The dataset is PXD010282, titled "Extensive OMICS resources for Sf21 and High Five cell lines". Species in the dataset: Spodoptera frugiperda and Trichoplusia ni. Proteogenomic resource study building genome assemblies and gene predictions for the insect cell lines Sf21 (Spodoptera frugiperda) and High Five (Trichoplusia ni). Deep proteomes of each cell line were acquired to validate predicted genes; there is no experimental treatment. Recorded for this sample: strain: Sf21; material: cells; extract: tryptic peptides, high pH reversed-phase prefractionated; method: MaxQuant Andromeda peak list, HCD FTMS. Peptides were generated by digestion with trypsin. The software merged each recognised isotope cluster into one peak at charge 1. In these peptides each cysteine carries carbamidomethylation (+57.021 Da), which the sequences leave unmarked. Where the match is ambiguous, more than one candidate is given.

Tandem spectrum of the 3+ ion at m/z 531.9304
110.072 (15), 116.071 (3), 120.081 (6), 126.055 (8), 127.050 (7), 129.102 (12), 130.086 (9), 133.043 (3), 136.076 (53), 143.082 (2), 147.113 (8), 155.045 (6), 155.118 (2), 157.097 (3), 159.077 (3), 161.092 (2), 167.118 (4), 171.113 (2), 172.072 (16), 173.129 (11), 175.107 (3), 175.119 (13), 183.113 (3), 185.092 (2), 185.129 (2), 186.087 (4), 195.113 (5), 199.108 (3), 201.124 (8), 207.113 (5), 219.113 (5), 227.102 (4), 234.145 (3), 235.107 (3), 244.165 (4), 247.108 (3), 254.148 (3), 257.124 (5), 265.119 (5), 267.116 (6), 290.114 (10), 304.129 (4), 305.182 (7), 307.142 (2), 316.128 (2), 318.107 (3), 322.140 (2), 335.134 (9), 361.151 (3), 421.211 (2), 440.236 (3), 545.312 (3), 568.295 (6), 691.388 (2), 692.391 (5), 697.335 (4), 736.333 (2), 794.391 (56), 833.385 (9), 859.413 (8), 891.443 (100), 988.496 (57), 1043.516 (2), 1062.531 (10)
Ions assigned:
ion	m/z
y1 +R	175.119
y3 +HQ	440.236
y4 +Q	568.295
y5 +E	697.335
y6 +P	794.391
y7 +P	891.443
y8 +P	988.496
b2 +GN	172.072
b3 +Y	335.134
b2-NH3	155.045
b3-NH3	318.107
a3	307.142
internal AS	159.077
internal PP-CO	167.118
internal SI-CO	173.129
internal SI-H2O	183.113
internal PP	195.113
internal PE-CO	199.108
internal SI	201.124
internal YA-CO	207.113
internal PE	227.102
internal YA	235.107
internal YAS-H2O	304.129
internal YAS	322.140
internal PPPE	421.211
imm H	110.072
imm Y	136.076
What it could be:
1) GNYASIPPPEQHQR, probability 0.99
Modified residues: none
Formula: C69H104N22O22
Calculated mass: 1592.7696 Da
Matched intensity: 70%
Backbone bonds with an ion: 9 of 13
Species: Spodoptera frugiperda
Neutral mass: 1592.769 Da